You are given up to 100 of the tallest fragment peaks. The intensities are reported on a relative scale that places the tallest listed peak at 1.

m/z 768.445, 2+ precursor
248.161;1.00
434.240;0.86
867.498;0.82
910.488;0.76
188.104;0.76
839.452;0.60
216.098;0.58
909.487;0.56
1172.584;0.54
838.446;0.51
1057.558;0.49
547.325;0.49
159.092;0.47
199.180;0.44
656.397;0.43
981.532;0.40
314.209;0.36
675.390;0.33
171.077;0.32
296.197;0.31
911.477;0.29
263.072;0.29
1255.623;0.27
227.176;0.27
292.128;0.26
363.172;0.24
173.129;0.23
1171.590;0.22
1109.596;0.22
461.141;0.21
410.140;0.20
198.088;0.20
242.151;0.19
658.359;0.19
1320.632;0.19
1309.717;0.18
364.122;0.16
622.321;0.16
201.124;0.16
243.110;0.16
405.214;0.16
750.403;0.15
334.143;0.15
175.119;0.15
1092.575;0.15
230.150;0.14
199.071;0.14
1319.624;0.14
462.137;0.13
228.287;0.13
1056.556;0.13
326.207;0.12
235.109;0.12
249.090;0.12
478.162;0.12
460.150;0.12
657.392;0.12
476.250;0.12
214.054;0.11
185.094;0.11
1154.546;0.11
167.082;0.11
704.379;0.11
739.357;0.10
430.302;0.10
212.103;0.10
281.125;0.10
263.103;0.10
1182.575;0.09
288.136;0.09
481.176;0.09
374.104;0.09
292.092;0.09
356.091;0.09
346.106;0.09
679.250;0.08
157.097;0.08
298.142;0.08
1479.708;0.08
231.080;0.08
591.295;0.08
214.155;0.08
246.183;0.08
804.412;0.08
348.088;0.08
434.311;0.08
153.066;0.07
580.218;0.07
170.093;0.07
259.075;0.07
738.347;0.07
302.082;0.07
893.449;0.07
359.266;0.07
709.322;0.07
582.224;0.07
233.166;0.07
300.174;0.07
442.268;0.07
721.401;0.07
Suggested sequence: LLSLQNPNPEALVK - 99%
Elemental formula: C69H118N18O21
Monoisotopic mass: 1534.8719 Da
Explained intensity: 18%
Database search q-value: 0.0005
Species: Bombyx mori
Observed mass: 1534.875 Da
Order not shown by the fragments: P7-N8, P9-E10, V13-K14
Fragment annotation:
m/z 867.498: y8+
m/z 199.180: a2+
m/z 656.397: y6+
m/z 981.532: y9+
m/z 314.209: b3+
m/z 296.197: b3-H2O+
m/z 227.176: b2+
m/z 1109.596: y10+
m/z 1309.717: y12+
m/z 1092.575: y10-NH3+
m/z 430.302: y4+
m/z 246.183: y2+
m/z 359.266: y3+
Likely also present: NTM[Oxidation]DFAYQLWTK (2+, m/z 767.36): b2+ 216.098, y2+ 248.161, y3+ 434.240, b4+ 478.162, y4+ 547.325, y6+ 838.446, y7+ 909.487, y8+ 1056.556

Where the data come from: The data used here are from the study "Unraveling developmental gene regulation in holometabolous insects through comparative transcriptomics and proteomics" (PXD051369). Origin (species): Bombyx mori. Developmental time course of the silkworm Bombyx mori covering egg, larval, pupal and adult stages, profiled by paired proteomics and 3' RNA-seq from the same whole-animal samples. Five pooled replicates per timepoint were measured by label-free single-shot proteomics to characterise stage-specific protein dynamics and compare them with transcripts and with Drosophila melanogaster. The sample: material: whole animal; time: egg, freshly laid (white); stage: egg. The protein sample was treated with trypsin for digestion. Acquisition: HCD on Orbitrap Exploris 480.